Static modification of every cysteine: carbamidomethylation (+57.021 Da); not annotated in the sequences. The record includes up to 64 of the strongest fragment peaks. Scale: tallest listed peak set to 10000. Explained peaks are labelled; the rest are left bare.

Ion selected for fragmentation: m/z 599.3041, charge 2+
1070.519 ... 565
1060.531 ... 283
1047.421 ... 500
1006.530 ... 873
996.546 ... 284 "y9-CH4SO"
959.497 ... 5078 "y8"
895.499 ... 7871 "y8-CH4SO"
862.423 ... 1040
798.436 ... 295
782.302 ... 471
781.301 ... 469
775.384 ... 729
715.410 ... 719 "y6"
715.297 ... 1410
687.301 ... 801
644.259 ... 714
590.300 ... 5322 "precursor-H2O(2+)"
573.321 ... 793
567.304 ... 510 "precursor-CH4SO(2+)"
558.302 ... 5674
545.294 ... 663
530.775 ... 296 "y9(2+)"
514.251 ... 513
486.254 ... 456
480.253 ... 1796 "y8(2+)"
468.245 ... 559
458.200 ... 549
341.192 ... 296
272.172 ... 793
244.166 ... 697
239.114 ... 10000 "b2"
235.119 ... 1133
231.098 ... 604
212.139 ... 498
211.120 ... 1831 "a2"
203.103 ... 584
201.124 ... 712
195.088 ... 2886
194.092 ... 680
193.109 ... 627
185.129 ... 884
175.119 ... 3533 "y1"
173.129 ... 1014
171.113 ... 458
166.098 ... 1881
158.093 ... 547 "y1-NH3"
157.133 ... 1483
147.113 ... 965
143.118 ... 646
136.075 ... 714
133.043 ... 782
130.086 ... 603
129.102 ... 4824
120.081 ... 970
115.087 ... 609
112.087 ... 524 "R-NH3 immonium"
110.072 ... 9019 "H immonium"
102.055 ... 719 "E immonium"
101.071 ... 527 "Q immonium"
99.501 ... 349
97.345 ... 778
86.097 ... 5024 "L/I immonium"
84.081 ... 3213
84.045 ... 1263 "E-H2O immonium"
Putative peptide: HTPM[+15.9949]GQEILR (very likely, 90%)
PTMs: oxidation on M4; Elemental formula: C50H84N16O16S; Calculated monoisotopic mass: 1196.5972 Da; Neutral mass: 1196.594 Da; Order not fixed by the main ion series: P3-M4, G5-L9

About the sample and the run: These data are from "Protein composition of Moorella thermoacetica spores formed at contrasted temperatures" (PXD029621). Material from Moorella thermoacetica ATCC 39073 was analysed. The protein sample was treated with trypsin for digestion. Spectra from Exactive Plus, fragmentation method HCD.